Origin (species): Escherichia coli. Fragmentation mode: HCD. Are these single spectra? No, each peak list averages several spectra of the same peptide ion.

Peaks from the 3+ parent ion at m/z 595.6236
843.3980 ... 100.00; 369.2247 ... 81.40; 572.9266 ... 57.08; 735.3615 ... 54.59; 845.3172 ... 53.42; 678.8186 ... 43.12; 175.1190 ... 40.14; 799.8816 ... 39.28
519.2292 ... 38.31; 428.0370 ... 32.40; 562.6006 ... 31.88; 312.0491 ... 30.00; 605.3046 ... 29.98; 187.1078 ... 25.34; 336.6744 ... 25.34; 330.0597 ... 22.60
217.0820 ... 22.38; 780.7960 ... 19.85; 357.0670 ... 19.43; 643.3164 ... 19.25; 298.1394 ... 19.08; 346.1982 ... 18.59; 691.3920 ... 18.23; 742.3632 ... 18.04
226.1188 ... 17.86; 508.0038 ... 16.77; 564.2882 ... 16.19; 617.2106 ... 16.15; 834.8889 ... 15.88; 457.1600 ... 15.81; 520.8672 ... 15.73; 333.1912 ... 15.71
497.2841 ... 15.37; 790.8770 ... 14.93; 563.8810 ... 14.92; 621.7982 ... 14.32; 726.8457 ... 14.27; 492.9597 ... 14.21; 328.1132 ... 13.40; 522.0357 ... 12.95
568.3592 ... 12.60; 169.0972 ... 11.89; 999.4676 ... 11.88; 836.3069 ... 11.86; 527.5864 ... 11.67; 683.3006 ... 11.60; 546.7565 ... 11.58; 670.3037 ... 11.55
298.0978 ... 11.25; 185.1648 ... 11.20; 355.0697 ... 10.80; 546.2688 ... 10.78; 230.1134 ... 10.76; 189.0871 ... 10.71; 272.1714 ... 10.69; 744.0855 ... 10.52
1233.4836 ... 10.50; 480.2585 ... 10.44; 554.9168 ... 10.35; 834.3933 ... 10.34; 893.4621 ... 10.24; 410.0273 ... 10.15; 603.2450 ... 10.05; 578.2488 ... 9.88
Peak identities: 333.1912 y2+ +WK | 605.3046 y5+ +GSQ | 742.3632 y6+ +H | 999.4676 y8+ +EQ | 564.2882 y9++ +K | 621.7982 y10++ +D | 678.8186 y11++ +N | 735.3615 y12++ +L | 799.8816 y13++ +E | 843.3980 y14++ +S | 562.6006 y14+++ | 187.1078 b2+ +VS | 726.8457 b13++ | 670.3037 y11-NH3++ | 790.8770 y13-H2O++ | 834.3933 y14-H2O++ | 834.8889 y14-NH3++ | 169.0972 b2-H2O+ | 298.1394 b3-H2O+
Proposed peptide: VSELNDKEQHGSQWK, 99%
PTMs: none
Formula: C76H117N23O27
Protein's organism: Escherichia coli
Order taken from the database: E8-Q9, G11-Q13, W14-K15